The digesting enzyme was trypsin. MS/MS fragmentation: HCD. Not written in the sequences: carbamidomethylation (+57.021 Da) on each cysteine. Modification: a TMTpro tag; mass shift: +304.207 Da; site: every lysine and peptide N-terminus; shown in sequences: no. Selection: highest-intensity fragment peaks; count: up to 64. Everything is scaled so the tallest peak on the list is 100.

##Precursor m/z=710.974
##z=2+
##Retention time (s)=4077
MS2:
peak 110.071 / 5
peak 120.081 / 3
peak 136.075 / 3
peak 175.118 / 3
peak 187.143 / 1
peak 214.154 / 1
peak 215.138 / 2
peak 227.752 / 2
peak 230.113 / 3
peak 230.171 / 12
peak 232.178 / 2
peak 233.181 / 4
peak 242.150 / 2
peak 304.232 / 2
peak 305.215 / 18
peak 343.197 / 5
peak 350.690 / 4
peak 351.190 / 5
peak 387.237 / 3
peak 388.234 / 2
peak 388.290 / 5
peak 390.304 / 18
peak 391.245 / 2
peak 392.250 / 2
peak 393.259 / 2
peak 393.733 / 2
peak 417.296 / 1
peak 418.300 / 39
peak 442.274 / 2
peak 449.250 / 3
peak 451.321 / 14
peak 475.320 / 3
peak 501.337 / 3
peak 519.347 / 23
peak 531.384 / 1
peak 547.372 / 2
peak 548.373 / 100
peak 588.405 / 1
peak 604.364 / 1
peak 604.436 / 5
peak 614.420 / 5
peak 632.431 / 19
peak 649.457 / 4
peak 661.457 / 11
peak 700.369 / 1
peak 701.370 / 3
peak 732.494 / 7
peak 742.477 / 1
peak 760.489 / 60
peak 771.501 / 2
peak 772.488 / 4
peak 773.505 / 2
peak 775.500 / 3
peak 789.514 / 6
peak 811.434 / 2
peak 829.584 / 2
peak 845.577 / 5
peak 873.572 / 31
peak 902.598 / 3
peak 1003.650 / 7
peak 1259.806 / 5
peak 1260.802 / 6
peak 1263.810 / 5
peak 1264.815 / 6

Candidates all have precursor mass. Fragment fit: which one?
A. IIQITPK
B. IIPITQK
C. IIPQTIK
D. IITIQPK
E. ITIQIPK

E, namely ITIQIPK.

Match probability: 85%
Alternatives: LTIQLPK, 10%
Assigned peaks for the leading candidate: 548.373 [y_2] | 760.489 [b_4] | 418.300 [b_1] | 873.572 [b_5] | 519.347 [b_2] | 632.431 [b_3] | 305.215 [cleaved tag] | 390.304 [a_1] | 451.321 [y_1] | 661.457 [y_3] | 1003.650 [y_6] | 732.494 [a_4] | 789.514 [y_4] | 614.420 [b_3-H2O] | 845.577 [a_5] | 343.197 [int. TIQ] | 604.436 [a_3] | 772.488 [y_4-NH3] | 902.598 [y_5] | 501.337 [b_2-H2O] | 242.150 [int. IQ] | 215.138 [int. TI] | 771.501 [y_4-H2O] | 214.154 [int. IQ-CO] | 187.143 [int. TI-CO] | 742.477 [b_4-H2O]